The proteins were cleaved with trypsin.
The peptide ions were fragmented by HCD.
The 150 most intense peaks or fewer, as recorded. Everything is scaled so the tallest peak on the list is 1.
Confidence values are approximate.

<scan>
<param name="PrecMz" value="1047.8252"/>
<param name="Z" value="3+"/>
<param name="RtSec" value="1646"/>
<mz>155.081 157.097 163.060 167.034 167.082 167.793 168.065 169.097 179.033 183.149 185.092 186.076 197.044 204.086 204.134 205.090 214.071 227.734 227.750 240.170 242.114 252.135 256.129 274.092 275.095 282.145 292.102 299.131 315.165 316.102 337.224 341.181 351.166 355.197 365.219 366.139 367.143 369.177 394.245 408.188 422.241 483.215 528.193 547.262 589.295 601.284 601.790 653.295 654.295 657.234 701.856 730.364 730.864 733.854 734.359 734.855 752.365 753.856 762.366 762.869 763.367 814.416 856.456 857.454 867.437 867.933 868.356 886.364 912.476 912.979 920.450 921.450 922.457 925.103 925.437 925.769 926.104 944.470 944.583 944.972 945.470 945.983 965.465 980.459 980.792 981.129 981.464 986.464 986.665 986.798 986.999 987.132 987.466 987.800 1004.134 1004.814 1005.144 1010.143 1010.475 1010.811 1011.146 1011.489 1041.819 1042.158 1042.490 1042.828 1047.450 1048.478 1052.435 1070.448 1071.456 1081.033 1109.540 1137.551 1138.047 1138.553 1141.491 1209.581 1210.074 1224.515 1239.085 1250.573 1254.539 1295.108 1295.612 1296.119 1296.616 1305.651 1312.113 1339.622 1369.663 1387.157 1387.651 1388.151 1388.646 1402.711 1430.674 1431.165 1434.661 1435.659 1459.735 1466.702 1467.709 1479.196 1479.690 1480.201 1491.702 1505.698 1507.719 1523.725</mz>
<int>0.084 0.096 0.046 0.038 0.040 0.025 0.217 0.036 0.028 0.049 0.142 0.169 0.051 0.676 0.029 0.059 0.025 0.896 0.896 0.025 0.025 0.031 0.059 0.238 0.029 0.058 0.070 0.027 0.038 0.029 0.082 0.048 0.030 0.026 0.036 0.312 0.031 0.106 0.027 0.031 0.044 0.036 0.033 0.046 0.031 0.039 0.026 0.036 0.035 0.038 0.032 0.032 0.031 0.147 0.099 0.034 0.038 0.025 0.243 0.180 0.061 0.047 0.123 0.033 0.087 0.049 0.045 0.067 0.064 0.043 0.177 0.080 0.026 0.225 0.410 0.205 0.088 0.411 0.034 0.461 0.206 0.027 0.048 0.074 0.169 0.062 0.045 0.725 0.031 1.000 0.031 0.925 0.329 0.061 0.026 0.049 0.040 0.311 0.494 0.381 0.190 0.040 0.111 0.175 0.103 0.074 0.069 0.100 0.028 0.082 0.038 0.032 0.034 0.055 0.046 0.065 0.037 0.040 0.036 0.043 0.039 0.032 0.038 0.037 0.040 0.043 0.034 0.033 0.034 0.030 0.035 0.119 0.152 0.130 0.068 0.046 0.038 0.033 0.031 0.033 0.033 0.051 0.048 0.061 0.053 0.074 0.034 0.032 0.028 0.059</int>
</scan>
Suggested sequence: [Acetyl]-AAPSPSGGGGSGGGGGTPGPIGPPASGHPAVSSM[Oxidation]QGK
Match probability: 90%
Molecular formula: C130H205N41O48S | Calculated monoisotopic mass: 3140.4581 Da | Cleavages seen: 17 of 36 | Precursor neutral mass: 3140.454 Da
Peak assignments: a(2) 157.097 | b(2)-H2O 167.082 | b(2) 185.092 | y(2) 204.134 | internal-PSG 242.114 | internal-PGP 252.135 | internal-APS 256.129 | b(3) 282.145 | y(3)-NH3 315.165 | a(4) 341.181 | b(4)-H2O 351.166 | internal-PAVS 355.197 | internal-PGPI 365.219 | b(4) 369.177 | internal-PGPIG 422.241 | internal-PPASGH 547.262 | y(6)-CH4SO 589.295 | y(12)++ 601.284 | y(12)++ isotope 601.790 | y(6) 653.295 | y(15)-CH4SO++ 701.856 | y(16)-CH4SO++ 730.364 | y(16)-CH4SO++ isotope 730.864 | y(15)++ 733.854 | y(15)++ isotope 734.359 | y(15)++ 2nd isotope 734.855 | y(7) 752.365 | y(16)-NH3++ 753.856 | y(16)++ 762.366 | y(16)++ isotope 762.869 | y(16)++ 2nd isotope 763.367 | y(9)-CH4SO 856.456 | y(9)-CH4SO isotope 857.454 | y(18)++ 867.437 | y(18)++ isotope 867.933 | y(20)-CH4SO++ 912.476 | y(20)-CH4SO++ isotope 912.979 | y(9) 920.450 | y(9) isotope 921.450 | y(9) 2nd isotope 922.457 | y(20)++ 944.470 | y(20)++ isotope 944.972 | y(20)++ 2nd isotope 945.470 | y(35)+++ 986.464 | y(35)+++ isotope 986.798 | y(35)+++ 2nd isotope 987.132 | y(35)+++ 3rd isotope 987.466 | y(36)+++ 1010.143 | y(36)+++ isotope 1010.475 | y(36)+++ 2nd isotope 1010.811 | y(36)+++ 3rd isotope 1011.146 | precursor-H2O+++ 1041.819 | precursor-H2O+++ isotope 1042.158 | precursor-H2O+++ 2nd isotope 1042.490 | precursor-H2O+++ 3rd isotope 1042.828 | y(26)++ 1137.551 | y(26)++ isotope 1138.047 | y(26)++ 2nd isotope 1138.553 | y(28)++ 1209.581 | y(28)++ isotope 1210.074 | b(17) 1254.539 | y(31)++ 1295.108 | y(31)++ isotope 1295.612 | y(31)++ 2nd isotope 1296.119 | y(31)++ 3rd isotope 1296.616 | y(14)-CH4SO 1305.651 | y(14) 1369.663 | y(33)++ 1387.157 | y(33)++ isotope 1387.651 | y(33)++ 2nd isotope 1388.151 | y(33)++ 3rd isotope 1388.646 | y(15)-CH4SO 1402.711 | y(34)++ 1430.674 | y(34)++ isotope 1431.165 | y(16)-CH4SO 1459.735 | y(15) 1466.702 | y(15) isotope 1467.709 | y(35)++ 1479.196 | y(35)++ isotope 1479.690 | y(35)++ 2nd isotope 1480.201 | y(16)-H2O 1505.698 | y(16) 1523.725